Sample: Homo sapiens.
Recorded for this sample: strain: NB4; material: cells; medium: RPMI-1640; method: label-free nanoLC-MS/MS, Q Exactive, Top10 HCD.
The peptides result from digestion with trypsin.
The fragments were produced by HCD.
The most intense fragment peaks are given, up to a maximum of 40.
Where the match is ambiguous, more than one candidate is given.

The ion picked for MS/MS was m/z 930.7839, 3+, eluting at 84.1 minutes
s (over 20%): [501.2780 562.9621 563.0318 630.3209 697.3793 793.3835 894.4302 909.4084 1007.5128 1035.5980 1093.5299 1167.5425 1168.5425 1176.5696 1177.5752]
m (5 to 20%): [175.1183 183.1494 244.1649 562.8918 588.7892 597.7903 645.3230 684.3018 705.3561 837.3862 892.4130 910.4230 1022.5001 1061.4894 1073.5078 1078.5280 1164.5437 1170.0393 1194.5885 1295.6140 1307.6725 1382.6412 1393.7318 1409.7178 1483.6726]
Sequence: LPEPSC[Carbamidomethyl]PQLATLTSQC[Carbamidomethyl]LTYEPTQR
Posterior probability: 99%
Modifications: carbamidomethylation on C6 and carbamidomethylation on C16 | Elemental formula: C119H192N32O41S2 | Taxon: Homo sapiens | Neutral mass: 2789.330 Da
Ions assigned:
* 175.1183 = y1
* 501.2780 = y4
* 630.3209 = y5
* 793.3835 = y6
* 894.4302 = y7
* 1007.5128 = y8
* 1167.5425 = y9
* 1295.6140 = y10
* 1382.6412 = y11
* 1483.6726 = y12
* 1177.5752 = y20++
* 684.3018 = b6
* 909.4084 = b8
* 1022.5001 = b9
* 1093.5299 = b10
* 1194.5885 = b11
* 1307.6725 = b12
* 1168.5425 = y20-H2O++
* 1176.5696 = b11-H2O
* 183.1494 = a2